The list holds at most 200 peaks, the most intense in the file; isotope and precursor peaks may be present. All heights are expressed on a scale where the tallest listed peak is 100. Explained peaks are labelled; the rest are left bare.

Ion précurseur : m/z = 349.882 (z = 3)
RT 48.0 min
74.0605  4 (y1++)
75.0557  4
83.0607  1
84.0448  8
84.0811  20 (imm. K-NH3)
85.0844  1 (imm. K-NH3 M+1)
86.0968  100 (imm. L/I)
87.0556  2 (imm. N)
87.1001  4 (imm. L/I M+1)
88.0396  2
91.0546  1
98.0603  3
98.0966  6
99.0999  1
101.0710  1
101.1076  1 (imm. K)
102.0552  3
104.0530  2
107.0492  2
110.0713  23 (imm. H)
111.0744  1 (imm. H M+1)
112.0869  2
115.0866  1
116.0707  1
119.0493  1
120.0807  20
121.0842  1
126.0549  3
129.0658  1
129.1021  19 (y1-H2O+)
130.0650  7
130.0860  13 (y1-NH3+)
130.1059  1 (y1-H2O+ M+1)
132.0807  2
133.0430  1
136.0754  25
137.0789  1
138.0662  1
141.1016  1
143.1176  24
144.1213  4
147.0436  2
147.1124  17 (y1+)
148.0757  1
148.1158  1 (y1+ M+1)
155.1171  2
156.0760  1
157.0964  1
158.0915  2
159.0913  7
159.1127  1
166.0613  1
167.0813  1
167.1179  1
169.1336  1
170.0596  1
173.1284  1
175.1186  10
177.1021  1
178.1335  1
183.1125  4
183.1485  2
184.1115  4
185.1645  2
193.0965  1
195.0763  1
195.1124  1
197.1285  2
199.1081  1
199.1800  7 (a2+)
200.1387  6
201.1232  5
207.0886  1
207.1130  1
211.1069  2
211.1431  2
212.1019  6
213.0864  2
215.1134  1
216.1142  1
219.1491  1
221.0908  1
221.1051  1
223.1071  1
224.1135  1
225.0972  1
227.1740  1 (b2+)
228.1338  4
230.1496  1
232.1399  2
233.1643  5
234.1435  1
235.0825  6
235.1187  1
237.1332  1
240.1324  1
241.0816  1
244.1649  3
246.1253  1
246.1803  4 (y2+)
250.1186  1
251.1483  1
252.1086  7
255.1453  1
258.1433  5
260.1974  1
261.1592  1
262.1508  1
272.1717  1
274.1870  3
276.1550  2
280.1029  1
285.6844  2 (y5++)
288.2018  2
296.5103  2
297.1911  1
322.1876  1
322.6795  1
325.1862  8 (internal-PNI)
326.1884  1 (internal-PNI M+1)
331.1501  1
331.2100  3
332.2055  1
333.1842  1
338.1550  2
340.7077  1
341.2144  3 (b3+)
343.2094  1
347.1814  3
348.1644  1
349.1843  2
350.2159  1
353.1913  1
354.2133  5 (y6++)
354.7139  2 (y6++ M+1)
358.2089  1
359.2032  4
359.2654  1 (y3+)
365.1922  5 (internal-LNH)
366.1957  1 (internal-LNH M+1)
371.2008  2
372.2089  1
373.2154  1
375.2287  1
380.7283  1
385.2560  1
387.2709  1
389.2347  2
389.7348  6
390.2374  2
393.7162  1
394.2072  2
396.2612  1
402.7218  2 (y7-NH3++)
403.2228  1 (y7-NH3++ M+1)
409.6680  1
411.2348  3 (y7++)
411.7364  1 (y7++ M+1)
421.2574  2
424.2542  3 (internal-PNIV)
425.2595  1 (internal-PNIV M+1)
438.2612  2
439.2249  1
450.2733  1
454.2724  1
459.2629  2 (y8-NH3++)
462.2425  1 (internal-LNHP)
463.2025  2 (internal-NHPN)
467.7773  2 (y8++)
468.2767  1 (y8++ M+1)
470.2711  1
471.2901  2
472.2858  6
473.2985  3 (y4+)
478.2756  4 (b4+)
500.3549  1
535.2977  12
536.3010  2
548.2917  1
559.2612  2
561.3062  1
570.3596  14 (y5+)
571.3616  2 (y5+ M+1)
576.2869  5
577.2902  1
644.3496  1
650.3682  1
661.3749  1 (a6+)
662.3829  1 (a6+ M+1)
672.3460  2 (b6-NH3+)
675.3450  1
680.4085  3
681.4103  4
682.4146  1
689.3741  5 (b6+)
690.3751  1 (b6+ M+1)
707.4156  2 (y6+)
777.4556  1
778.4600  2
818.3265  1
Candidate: ILNHPNIVK
P(correct): 0.99
Explained intensity: 45%
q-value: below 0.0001

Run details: Source species: Mus musculus. Experimental condition: genotype: wild type. Cleavage enzyme: trypsin. Fragmentation by HCD; spectra measured on Q Exactive Plus.